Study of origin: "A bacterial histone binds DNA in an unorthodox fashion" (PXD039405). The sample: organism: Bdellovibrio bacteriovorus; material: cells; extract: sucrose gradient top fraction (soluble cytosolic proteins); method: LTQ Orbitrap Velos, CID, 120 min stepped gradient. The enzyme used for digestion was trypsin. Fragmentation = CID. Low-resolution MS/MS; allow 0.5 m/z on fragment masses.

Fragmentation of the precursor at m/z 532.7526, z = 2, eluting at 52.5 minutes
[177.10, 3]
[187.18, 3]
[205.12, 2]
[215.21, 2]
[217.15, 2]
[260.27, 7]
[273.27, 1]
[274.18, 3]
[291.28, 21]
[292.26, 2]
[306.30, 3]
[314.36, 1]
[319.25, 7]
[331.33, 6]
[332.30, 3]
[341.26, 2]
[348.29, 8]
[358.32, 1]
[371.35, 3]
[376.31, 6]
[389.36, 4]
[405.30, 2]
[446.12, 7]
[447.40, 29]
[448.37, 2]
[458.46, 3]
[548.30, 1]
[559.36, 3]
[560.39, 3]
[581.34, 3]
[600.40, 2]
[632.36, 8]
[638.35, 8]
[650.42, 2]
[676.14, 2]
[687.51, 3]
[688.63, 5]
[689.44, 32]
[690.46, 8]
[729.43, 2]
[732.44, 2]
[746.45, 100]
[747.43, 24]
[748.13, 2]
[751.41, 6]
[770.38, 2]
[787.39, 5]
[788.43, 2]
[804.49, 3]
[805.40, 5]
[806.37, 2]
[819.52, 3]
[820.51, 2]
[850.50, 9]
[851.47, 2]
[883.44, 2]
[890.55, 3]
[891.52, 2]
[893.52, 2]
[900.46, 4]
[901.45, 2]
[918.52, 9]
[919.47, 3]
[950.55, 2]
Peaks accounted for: y2 +LK (260.27) | y3 +E (389.36) | y5 +DQ (632.36) | y6 +G (689.44) | y7 +G (746.45) | y8 +F (893.52) | y8 2+ (447.40) | b4 (319.25) | b5 +G (376.31) | b7 +GD (548.30) | b9 +QE (805.40) | b10 +L (918.52) | y3-H2O (371.35) | b9-H2O (787.39) | b10-H2O (900.46) | a4 (291.28) | a5 (348.29) | y6 isotope (690.46) | y7 isotope (747.43) | b9 isotope (806.37) | b10 isotope (919.47)
Candidates, best first: {"GGGFGGDQELK": "very high"}
Mods: none; Chemical formula: C45H69N13O17; Theoretical neutral mass: 1063.4934 Da; Error: -2.6 ppm; Share of listed intensity explained: 70%; Backbone bonds with an ion: 8 of 10; Protein: Acetyl-CoA carboxylase biotin carboxyl carrier protein subunit (B9G79_00420, A0A1Z3N3T4); Species: Bdellovibrio bacteriovorus; Neutral mass: 1063.491 Da; Order not shown by the fragments: none